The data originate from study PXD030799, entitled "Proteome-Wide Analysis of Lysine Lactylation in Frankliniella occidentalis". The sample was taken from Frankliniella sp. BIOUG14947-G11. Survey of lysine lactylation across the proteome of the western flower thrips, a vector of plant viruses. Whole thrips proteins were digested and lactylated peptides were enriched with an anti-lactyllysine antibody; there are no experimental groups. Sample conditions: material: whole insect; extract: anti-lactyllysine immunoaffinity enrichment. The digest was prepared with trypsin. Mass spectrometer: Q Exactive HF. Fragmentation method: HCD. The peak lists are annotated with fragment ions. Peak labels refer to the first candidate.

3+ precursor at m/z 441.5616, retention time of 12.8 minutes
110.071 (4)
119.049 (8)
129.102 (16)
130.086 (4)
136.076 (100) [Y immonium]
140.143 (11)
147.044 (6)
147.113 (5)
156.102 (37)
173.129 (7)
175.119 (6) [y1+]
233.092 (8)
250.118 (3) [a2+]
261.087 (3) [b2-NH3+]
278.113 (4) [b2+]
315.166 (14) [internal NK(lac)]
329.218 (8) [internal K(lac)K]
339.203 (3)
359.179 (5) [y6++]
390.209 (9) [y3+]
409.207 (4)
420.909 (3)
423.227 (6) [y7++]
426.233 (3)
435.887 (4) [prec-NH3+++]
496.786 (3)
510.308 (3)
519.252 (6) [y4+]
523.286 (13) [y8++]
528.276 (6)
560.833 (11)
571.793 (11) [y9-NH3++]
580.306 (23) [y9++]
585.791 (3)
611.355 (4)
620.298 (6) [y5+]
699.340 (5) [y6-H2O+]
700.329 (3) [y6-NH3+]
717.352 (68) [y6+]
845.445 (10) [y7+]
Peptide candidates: {"YNK(lac)KPTETNR": "probable"}
Mods: lactylation on K3; Precursor error: +0.3 ppm; Explained intensity: 67%; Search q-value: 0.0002